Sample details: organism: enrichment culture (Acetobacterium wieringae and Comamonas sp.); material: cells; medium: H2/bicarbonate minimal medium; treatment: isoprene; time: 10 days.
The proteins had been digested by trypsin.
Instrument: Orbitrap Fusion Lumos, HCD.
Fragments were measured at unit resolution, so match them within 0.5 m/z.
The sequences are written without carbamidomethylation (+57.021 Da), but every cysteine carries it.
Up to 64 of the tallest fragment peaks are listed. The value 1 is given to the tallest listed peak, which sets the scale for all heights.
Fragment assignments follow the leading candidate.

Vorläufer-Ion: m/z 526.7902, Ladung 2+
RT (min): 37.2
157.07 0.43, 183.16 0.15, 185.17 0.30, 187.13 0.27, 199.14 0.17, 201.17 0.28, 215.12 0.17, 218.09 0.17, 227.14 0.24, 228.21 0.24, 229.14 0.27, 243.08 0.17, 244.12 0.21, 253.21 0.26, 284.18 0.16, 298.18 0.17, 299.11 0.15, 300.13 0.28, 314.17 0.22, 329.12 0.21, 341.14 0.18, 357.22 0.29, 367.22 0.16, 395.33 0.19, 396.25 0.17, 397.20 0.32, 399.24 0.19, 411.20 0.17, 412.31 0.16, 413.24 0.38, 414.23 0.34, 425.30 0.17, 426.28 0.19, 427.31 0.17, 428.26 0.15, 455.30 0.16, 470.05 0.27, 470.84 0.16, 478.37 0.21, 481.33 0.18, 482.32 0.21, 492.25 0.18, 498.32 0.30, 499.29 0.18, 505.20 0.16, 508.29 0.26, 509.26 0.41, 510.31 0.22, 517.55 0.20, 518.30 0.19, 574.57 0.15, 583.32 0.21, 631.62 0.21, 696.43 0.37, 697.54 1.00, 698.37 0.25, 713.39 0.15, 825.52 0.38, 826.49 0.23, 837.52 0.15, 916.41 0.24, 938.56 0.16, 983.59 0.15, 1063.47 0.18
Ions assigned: 341.14 = y3+ +HGK, 583.32 = y5+ +LE, 696.43 = y6+ +I, 825.52 = y7+ +E, 413.24 = y7++, 938.56 = y8+ +L, 228.21 = b2+ +[+43.0058]-AL, 357.22 = b3+ +E, 187.13 = y2-NH3+, 329.12 = a3+, 826.49 = y7+ 13C
Candidate sequences:
  [+43.0058]-ALEILEHGK | about even, 60%
  something else | about even, 40%
Precursor neutral mass: 1051.566 Da